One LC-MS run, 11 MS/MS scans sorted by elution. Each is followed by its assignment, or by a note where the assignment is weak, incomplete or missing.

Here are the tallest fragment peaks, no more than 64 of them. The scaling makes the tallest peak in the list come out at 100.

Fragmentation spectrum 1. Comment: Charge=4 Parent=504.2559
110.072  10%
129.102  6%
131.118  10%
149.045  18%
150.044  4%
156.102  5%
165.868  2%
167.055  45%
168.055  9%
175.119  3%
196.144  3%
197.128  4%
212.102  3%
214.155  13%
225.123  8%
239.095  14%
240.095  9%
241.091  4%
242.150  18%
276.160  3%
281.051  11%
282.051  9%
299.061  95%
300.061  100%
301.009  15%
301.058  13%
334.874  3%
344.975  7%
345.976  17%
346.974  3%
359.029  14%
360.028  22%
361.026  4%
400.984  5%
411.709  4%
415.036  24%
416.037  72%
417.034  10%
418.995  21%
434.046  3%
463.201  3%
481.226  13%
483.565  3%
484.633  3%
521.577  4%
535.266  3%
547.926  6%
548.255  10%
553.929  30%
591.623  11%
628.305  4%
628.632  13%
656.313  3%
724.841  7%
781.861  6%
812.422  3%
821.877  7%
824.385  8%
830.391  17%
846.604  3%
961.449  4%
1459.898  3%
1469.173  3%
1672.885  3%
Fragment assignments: 553.929 = y14+++; 242.150 = b2; 830.391 = y14++; 481.226 = y8++; 214.155 = a2; 591.623 = y15+++; 110.072 = immonium H; 824.385 = y7; 225.123 = b2-NH3; 821.877 = y14-NH3++; 724.841 = y12++; 129.102 = y1-H2O; 781.861 = y13++; 521.577 = y13+++; 961.449 = y8; 656.313 = y11++; 483.565 = y12+++
First choice: LQIPNHNVHHGNYQNTK [very likely]
Mods: none
Share of listed intensity explained: 21%

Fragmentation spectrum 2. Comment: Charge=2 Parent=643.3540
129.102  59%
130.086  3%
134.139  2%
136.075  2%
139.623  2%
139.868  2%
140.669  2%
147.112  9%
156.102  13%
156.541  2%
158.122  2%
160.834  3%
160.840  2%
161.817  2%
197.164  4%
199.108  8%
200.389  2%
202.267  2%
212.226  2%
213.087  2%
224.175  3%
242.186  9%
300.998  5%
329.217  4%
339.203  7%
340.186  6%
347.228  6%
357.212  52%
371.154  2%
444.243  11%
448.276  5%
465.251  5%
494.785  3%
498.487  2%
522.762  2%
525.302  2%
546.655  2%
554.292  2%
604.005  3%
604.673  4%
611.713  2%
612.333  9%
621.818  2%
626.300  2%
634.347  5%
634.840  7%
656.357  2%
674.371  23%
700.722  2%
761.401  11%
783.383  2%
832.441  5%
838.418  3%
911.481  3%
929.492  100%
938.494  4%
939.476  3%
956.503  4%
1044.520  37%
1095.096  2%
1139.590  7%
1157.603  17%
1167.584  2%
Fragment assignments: 929.492 = y8; 129.102 = y1-H2O; 357.212 = b3; 1044.520 = y9; 674.371 = y5; 1157.603 = y10; 761.401 = y6; 242.186 = b2; 147.112 = y1; 612.333 = b6; 339.203 = b3-H2O; 1139.590 = b10; 634.840 = precursor-NH3++; 340.186 = b3-NH3; 347.228 = y2; 448.276 = y3; 634.347 = precursor-H2O++; 465.251 = y8++; 832.441 = y7; 329.217 = a3; 939.476 = b9; 224.175 = b2-H2O; 911.481 = y8-H2O; 130.086 = y1-NH3; 656.357 = y5-H2O; 522.762 = y9++; 371.154 = int(DPAS); 213.087 = int(DP); 525.302 = b5
First choice: KLDPASPETK[Lactyl]K [very likely]
Mods: lactylation on K10
Share of listed intensity explained: 79%

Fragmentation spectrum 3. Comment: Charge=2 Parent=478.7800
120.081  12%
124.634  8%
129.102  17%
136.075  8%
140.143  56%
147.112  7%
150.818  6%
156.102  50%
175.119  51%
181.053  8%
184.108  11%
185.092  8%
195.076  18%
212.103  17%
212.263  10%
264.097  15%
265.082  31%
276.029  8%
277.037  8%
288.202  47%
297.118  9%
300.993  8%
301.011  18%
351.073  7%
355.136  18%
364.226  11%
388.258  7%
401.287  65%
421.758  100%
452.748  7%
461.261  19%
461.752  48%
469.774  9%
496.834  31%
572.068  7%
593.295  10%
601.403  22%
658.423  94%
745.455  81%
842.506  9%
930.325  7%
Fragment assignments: 421.758 = y7++; 658.423 = y5; 745.455 = y6; 401.287 = y3; 175.119 = y1; 288.202 = y2; 601.403 = y4; 195.076 = b2-NH3; 212.103 = b2; 364.226 = y6-H2O++; 184.108 = a2; 469.774 = precursor-H2O++; 842.506 = y7; 185.092 = int(PS)
First choice: NPSGK[Lactyl]LLR [very likely]
Mods: lactylation on K5
Share of listed intensity explained: 55%

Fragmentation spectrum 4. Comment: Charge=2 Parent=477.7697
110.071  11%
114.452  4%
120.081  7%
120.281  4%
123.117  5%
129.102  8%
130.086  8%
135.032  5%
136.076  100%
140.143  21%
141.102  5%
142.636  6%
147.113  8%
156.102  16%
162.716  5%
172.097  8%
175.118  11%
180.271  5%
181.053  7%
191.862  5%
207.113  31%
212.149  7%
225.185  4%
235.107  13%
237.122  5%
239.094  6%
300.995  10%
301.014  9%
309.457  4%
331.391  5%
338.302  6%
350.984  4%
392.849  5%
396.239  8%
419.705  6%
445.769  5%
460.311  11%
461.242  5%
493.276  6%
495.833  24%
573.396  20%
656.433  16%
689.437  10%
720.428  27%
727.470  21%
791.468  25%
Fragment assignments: 136.076 = immonium Y; 207.113 = a2; 720.428 = y5; 791.468 = y6; 727.470 = y6-CH4SO; 573.396 = y4; 656.433 = y5-CH4SO; 235.107 = b2; 460.311 = y3; 396.239 = y6++; 147.113 = y1; 129.102 = y1-H2O; 130.086 = y1-NH3; 445.769 = precursor-CH4SO++; 461.242 = int(M[Oxidation]LK[Lactyl])
First choice: YAM[Oxidation]LK[Lactyl]LK [very likely]
Mods: oxidation on M3 and lactylation on K5
Share of listed intensity explained: 56%

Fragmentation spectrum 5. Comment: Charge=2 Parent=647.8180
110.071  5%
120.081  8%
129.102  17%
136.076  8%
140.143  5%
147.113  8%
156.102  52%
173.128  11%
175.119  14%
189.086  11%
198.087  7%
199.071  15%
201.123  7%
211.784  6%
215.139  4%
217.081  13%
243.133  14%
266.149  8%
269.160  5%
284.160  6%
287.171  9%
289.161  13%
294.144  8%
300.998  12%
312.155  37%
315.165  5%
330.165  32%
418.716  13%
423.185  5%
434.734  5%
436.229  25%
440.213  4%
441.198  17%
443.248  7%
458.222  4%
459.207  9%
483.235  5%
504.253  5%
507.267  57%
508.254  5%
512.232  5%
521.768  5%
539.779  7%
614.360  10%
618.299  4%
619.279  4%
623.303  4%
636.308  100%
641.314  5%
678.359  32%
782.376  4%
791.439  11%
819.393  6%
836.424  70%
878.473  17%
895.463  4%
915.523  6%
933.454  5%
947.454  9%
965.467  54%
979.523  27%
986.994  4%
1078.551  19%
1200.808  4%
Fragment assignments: 636.308 = y5; 836.424 = y6; 507.267 = y4; 965.467 = y7; 312.155 = b3-H2O; 330.165 = b3; 436.229 = y3; 1078.551 = y8; 441.198 = b4-H2O; 199.071 = b2-H2O; 243.133 = int(LE); 175.119 = y1; 418.716 = y6++; 289.161 = y2; 217.081 = b2; 173.128 = int(SL-CO); 189.086 = a2; 459.207 = b4; 947.454 = y7-H2O; 120.081 = immonium F; 201.123 = int(SL); 539.779 = y8++; 443.248 = int(LEK[Lactyl]); 819.393 = y6-NH3; 483.235 = y7++; 641.314 = b5-H2O; 215.139 = int(LE-CO); 619.279 = y5-NH3; 618.299 = y5-H2O
First choice: ESLEK[Lactyl]EAFNR [very likely]
Mods: lactylation on K5
Share of listed intensity explained: 64%

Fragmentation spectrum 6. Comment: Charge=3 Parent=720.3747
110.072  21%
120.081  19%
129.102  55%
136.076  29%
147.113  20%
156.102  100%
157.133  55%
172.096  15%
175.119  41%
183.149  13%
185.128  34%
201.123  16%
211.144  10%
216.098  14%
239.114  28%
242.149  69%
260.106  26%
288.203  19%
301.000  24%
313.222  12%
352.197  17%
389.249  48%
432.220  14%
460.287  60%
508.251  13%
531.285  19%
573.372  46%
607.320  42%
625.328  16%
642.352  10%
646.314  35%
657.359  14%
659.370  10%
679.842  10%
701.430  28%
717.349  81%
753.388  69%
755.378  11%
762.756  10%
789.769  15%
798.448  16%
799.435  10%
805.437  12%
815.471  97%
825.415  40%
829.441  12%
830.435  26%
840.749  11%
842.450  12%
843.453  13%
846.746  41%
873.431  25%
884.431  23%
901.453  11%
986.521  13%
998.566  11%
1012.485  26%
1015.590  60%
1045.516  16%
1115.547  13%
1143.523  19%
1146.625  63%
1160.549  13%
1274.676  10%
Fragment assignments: 717.349 = y6; 242.149 = b2; 175.119 = y1; 646.314 = y5; 830.435 = y7; 531.285 = y4; 1045.516 = y9; 432.220 = y3
First choice: LQAQK[hydroxyisobutyryl]TDLESQLADVQER selected as M+1 [toss-up]

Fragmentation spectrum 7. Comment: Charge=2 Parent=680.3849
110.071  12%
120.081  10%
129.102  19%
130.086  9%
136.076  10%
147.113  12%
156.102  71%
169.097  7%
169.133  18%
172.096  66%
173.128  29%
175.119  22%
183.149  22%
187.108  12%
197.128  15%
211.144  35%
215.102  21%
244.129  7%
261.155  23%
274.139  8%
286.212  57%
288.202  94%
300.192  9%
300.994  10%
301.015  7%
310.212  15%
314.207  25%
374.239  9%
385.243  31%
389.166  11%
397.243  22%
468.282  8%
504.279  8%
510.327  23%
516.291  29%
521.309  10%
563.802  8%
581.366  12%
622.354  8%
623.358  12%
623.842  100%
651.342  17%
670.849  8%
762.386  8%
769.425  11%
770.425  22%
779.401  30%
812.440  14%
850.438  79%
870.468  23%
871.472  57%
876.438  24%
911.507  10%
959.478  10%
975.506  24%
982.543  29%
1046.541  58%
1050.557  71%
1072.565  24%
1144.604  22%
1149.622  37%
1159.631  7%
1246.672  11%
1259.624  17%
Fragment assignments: 623.842 = y10++; 288.202 = y2; 850.438 = y7; 1050.557 = y8; 1149.622 = y9; 211.144 = b2; 779.401 = y6; 1072.565 = b9; 510.327 = b4; 175.119 = y1; 397.243 = int(PVK[Lactyl]); 183.149 = a2; 651.342 = y5; 310.212 = b3; 581.366 = b5; 1246.672 = y10; 120.081 = immonium F; 504.279 = y4; 468.282 = int(PVK[Lactyl]A)
First choice: LPVK[Lactyl]AQFTDIR [very likely]
Mods: lactylation on K4
Share of listed intensity explained: 41%

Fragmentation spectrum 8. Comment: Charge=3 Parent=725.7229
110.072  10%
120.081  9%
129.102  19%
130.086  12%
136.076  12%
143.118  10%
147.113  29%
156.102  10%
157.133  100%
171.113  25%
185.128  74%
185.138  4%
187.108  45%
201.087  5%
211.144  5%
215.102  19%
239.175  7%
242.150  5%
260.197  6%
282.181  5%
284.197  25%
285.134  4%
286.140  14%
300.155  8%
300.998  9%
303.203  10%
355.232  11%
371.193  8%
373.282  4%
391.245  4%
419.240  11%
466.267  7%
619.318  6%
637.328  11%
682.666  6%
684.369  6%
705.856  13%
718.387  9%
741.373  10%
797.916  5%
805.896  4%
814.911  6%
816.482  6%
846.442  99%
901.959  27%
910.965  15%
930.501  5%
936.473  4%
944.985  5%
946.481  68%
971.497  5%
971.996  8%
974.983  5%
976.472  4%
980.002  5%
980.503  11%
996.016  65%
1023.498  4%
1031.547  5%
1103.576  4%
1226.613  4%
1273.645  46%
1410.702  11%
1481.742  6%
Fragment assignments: 157.133 = a2; 846.442 = y14++; 185.128 = b2; 946.481 = y16++; 996.016 = y17++; 1273.645 = y10; 147.113 = y1; 901.959 = y15-H2O++; 284.197 = b3; 171.113 = int(VA); 129.102 = y1-H2O; 910.965 = y15++; 705.856 = y11++; 130.086 = y1-NH3; 136.076 = immonium Y; 419.240 = int(PIAH); 1410.702 = y11; 355.232 = b4; 637.328 = y10++; 143.118 = int(VA-CO); 110.072 = immonium H; 303.203 = y3; 741.373 = y12++; 120.081 = immonium F; 300.155 = int(VAE); 466.267 = y4; 1481.742 = y12; 684.369 = y6; 797.916 = y13++; 282.181 = int(PIA); 211.144 = int(PI); 201.087 = int(AE); 976.472 = y8
First choice: AIVAEPIAHPK[Lactyl]YEFAYGVK [very likely]
Mods: lactylation on K11
Share of listed intensity explained: 76%

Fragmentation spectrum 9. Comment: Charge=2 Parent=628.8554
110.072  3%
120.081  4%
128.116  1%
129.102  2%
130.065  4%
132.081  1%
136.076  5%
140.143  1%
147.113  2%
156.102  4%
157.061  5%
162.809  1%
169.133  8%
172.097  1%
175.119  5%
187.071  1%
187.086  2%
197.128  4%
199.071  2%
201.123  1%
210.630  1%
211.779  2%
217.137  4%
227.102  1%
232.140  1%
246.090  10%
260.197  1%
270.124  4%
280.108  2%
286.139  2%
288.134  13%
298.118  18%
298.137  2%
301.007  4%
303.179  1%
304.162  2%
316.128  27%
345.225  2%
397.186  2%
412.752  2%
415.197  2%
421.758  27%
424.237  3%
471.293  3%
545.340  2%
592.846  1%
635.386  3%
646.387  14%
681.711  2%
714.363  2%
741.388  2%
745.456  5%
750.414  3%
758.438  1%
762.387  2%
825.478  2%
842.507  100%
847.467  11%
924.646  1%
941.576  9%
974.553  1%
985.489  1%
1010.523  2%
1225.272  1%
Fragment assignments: 842.507 = y7; 421.758 = y7++; 316.128 = b2; 298.118 = b2-H2O; 646.387 = y5; 288.134 = a2; 941.576 = y8; 169.133 = int(VP-CO); 745.456 = y6; 175.119 = y1; 197.128 = int(VP); 471.293 = y8++; 412.752 = y7-H2O++; 415.197 = b3; 345.225 = y3; 397.186 = b3-H2O; 825.478 = y7-NH3; 545.340 = y4; 201.123 = int(VT); 232.140 = y2
First choice: EWVPVTK[Lactyl]LGR [very likely]
Mods: lactylation on K7
Share of listed intensity explained: 69%

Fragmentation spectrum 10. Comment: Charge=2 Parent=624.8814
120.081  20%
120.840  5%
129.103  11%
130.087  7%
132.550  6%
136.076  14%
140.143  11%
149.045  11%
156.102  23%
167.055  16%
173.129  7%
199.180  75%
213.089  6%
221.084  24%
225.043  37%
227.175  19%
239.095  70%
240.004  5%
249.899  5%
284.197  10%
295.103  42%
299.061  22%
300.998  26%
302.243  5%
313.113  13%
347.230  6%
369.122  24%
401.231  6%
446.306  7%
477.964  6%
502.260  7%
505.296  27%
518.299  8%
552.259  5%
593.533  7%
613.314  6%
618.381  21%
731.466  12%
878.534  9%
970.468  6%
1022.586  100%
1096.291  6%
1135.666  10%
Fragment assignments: 1022.586 = y9; 199.180 = a2; 505.296 = y4; 618.381 = y5; 120.081 = immonium F; 227.175 = b2; 731.466 = y6; 129.103 = y1-H2O; 284.197 = b3; 1135.666 = y10; 878.534 = y7; 518.299 = b5; 130.087 = y1-NH3; 347.230 = y2
First choice: IIGSFLIGTK[Lactyl]K [very likely]
Mods: lactylation on K10
Share of listed intensity explained: 44%

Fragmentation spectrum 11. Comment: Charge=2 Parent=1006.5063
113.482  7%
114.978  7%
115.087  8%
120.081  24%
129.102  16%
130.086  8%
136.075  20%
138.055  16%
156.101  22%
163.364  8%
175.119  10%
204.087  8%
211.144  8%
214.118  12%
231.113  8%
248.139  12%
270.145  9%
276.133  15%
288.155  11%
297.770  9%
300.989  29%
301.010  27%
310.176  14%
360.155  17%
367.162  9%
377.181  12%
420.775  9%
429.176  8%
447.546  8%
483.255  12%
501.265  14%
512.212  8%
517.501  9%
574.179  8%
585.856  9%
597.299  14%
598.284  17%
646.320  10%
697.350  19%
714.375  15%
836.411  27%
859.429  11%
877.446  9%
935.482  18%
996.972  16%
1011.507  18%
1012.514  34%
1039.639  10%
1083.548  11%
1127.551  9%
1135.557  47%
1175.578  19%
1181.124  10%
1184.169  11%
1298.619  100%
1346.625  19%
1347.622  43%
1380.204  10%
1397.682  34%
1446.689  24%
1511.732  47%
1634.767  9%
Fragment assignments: 1298.619 = y11; 1135.557 = y10; 1511.732 = y13; 1397.682 = y12; 836.411 = y7; 120.081 = immonium F; 136.075 = immonium Y; 697.350 = b7-NH3; 935.482 = y8; 598.284 = b6-NH3; 129.102 = y1-H2O; 714.375 = b7; 597.299 = b6-H2O; 501.265 = b5; 483.255 = b5-H2O; 377.181 = int(NVY); 214.118 = b3; 288.155 = int(SK[Lactyl]); 859.429 = b8-H2O; 877.446 = b8; 270.145 = int(SK[Lactyl]-H2O); 130.086 = y1-NH3
First choice: GGVSK[Lactyl]NVYEAVNDEAFLK [toss-up]

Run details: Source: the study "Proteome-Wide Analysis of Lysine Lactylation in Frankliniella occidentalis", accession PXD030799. Sample source (organism): Frankliniella sp. BIOUG14947-G11. Survey of lysine lactylation across the proteome of the western flower thrips, a vector of plant viruses. Whole thrips proteins were digested and lactylated peptides were enriched with an anti-lactyllysine antibody; there are no experimental groups. Sample details: material: whole insect; extract: anti-lactyllysine immunoaffinity enrichment. Proteins were proteolysed with trypsin. Fragment spectra were generated by HCD and measured on Q Exactive HF.